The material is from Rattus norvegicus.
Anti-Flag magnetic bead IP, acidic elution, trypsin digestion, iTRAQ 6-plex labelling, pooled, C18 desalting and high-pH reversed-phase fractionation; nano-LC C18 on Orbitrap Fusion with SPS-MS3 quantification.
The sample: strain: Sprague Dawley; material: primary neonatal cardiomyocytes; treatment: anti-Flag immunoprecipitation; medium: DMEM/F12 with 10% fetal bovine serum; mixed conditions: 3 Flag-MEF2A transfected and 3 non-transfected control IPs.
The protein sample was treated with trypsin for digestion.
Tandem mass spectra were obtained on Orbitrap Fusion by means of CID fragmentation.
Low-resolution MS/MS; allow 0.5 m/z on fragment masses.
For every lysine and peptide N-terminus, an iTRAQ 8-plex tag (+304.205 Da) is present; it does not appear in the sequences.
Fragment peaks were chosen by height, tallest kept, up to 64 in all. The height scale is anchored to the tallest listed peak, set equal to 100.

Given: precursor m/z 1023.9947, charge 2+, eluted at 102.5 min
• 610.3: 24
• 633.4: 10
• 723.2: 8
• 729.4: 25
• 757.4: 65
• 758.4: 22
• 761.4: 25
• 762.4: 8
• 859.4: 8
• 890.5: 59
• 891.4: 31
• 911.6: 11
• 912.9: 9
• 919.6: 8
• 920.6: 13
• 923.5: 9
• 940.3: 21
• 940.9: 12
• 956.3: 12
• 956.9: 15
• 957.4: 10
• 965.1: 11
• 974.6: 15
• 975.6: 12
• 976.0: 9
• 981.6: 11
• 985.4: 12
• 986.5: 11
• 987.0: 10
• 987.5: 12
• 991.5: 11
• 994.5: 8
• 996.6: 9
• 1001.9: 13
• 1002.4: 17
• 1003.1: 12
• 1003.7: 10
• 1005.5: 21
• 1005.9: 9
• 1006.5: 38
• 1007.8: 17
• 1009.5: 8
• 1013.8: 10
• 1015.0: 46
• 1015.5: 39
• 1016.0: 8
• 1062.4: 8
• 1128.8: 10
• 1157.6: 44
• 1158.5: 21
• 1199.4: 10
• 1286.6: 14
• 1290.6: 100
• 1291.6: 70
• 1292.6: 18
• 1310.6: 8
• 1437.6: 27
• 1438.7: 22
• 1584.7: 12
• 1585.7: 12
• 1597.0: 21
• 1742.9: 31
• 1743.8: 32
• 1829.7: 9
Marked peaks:
- 1290.6: y(13)
- 1291.6: y(13)+i
- 757.4: b(4)
- 890.5: y(9)
- 1015.0: precursor-H2O(2+)
- 1157.6: b(8)
- 891.4: y(9)+i
- 1437.6: y(14)
- 761.4: y(8)
- 729.4: a(4)
- 610.3: b(3)
- 1438.7: y(14)+i
- 758.4: b(4)+i
- 1005.5: y(10)
- 1158.5: b(8)+i
- 1286.6: b(9)
- 1584.7: y(15)
- 1585.7: y(15)+i
- 987.5: y(10)-H2O
- 985.4: b(6)
- 633.4: y(6)
- 762.4: y(8)+i
- 1062.4: y(11)
Best candidate: GTFFPMGDEGASSQVGR
Probability correct: 99%
Next best: n/a
Molecular formula: C81[13C]7H135N24[15N]O29S
Monoisotopic mass: 2045.9783 Da
Explained intensity: 55%
Bond coverage: 8 of 16
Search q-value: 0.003
Source protein: Protein deacetylase HDAC6 (Hdac6, A0A8I6GM68)
Location: 707-723
Species: Rattus norvegicus
Order not fixed by the main ion series: G1-T2, P5-M6, G10-A11, S12-R17